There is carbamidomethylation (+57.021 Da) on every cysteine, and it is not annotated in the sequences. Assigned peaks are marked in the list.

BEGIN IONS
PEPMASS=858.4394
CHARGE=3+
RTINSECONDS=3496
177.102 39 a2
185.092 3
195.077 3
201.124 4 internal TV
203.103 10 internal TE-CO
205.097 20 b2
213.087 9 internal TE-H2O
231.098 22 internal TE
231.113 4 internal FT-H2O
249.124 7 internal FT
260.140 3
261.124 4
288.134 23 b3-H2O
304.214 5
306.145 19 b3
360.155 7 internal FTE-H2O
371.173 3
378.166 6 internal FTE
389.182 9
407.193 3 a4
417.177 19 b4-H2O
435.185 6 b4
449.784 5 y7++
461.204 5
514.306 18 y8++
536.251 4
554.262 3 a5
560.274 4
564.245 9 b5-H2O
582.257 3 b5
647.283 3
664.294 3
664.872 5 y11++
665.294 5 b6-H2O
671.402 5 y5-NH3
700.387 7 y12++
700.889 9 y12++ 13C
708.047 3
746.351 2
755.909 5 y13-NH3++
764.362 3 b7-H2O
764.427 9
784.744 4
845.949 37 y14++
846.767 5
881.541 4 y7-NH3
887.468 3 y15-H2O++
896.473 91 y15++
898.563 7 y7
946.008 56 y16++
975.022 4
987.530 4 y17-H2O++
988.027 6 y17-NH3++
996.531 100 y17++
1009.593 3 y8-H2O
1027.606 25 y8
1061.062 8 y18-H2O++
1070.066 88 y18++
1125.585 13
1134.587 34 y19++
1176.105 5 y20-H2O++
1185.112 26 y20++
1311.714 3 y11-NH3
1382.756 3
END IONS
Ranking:
- GFTEFTVTYQASVDEPLPLFRR, 0.99
PTMs: none; Calculated mass: 2572.2962 Da; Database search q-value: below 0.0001; Source protein: DUF934 domain-containing protein (H16_A2998, Q0K7E7); Protein positions: 159-180; Observed mass: 2572.296 Da; Order not fixed by the main ion series: G1-F2, Y9-Q10, S12-D14, P16-R22

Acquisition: Species sampled: Cupriavidus necator H16. Bead-beating lysis in urea/TEAB, DTT reduction, chloroacetamide alkylation, Lys-C and trypsin digestion, SPE cleanup; nanoLC C18 (50 cm) 90 min gradient on Q Exactive HF, data-dependent top-8 acquisition, label-free. The sample: strain: H16 (DSM 428); genome: GCA_000009285.2; material: whole cells; setting: chemostat steady state; medium: minimal medium, ammonium limitation (fructose carbon source); dilution rate: 0.20 per hour. Enzyme used for proteolysis: trypsin. Which instrument and fragmentation? Q Exactive HF and HCD.